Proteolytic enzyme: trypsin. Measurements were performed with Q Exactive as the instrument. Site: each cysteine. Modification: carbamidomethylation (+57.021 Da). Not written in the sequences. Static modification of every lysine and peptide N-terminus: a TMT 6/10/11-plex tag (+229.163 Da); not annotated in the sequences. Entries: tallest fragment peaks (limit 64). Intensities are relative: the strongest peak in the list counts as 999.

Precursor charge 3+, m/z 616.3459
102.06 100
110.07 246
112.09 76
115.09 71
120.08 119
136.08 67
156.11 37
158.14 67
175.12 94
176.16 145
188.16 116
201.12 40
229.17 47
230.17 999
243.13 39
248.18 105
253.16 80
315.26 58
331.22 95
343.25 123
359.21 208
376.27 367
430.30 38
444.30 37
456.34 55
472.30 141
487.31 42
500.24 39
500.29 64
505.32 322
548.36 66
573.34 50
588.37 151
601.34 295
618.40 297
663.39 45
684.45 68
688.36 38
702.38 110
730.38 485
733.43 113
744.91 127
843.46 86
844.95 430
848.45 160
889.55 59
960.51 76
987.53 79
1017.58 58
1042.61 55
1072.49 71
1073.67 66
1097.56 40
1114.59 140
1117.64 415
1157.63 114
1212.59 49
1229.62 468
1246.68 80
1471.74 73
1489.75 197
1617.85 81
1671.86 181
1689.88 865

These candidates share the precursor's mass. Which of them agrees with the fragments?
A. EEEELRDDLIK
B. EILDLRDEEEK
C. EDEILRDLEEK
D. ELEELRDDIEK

Option D.

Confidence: near certain, 99%
Fragment annotation: whole tag at 230.17, b4 at 730.38, b8 at 1229.62, y7 at 1117.64, y1 at 376.27, y2 at 505.32, y3 at 618.40, b3 at 601.34, b1 at 359.21, y5 at 848.45, b2 at 472.30, b7 at 1114.59, y10^2+ at 744.91, y4 at 733.43, a4 at 702.38, imm(E) at 102.06, a1 at 331.22, b5 at 843.46, y2^2+ at 253.16, y8 at 1246.68, y6-NH3 at 987.53, imm(R-NH3) at 112.09, b10 at 1471.74, b6^2+ at 500.29, a3 at 573.34, b8-NH3 at 1212.59, y2-H2O at 487.31, b7-NH3 at 1097.56, int. LRDD at 500.24, int. LE at 243.13, y9^2+ at 688.36, a2 at 444.30